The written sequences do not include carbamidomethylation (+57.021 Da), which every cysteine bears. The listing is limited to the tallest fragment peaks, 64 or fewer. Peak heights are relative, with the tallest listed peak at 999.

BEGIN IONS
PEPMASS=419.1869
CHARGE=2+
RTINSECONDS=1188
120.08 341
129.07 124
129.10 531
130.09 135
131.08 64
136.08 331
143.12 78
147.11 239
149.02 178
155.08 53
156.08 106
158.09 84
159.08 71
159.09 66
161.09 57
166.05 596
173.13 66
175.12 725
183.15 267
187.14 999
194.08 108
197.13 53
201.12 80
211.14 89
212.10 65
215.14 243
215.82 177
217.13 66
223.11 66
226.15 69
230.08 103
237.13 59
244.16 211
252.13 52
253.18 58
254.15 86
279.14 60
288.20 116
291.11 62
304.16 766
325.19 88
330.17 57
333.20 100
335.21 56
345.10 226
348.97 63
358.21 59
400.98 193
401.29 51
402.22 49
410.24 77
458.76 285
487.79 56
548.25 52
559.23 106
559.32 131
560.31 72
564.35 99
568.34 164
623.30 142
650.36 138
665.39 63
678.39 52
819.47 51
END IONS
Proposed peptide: TLDNDIM(ox)
Est. probability: 30%
Peak assignments: 166.05 [y1 +M(ox)]; 279.14 [y2 +I]; 215.14 [b2 +TL]; 330.17 [b3 +D]; 559.23 [b5 +ND]; 197.13 [b2-H2O]; 187.14 [a2]; 345.10 [internal DND]

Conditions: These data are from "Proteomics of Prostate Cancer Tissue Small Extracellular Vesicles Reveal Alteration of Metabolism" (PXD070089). The analysed material came from Mus musculus. Recorded for this sample: material: prostate tissue small extracellular vesicles; extract: ultracentrifugation with iodixanol density cushion. For digestion, trypsin was used. Spectra were recorded on Q Exactive HF using HCD fragmentation.